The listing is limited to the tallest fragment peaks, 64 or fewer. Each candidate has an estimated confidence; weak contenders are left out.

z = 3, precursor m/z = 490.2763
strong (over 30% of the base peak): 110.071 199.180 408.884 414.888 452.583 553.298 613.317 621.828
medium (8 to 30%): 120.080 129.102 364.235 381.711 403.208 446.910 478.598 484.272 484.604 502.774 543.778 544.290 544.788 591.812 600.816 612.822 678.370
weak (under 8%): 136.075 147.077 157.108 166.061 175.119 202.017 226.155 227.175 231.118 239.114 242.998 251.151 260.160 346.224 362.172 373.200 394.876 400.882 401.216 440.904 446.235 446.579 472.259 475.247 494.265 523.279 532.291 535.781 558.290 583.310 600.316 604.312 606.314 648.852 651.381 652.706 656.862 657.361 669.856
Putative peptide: LLHTLERMGRSR
P(correct): 99%
PTMs: none | Chemical formula: C61H109N23O17S | Share of listed intensity explained: 69% | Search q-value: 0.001 | Neutral mass: 1467.807 Da
Assignments:
y1 175.119
y5 606.314
y6(2+) 381.711
y7(2+) 446.235
y8(2+) 502.774
y9(2+) 553.298
y10(2+) 621.828
y10(3+) 414.888
y11(2+) 678.370
y11(3+) 452.583
b2 227.175
b3 364.235
y1-H2O 157.108
y6-NH3(2+) 373.200
y8-NH3(2+) 494.265
y9-H2O(2+) 544.290
y9-NH3(2+) 544.788
y10-H2O(2+) 612.822
y10-NH3(2+) 613.317
y11-NH3(2+) 669.856
b3-H2O 346.224
a2 199.180
prec-H2O(3+) 484.272
prec-NH3(3+) 484.604
internal-HT 239.114
internal-LH 251.151
immonium H 110.071

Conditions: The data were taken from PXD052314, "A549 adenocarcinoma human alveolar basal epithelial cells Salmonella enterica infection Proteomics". Species listed for the study: Escherichia coli and Homo sapiens. Experimental condition: strain: A549; material: cells. There was no protease digestion in this experiment. These are HCD spectra acquired on Orbitrap Exploris 480.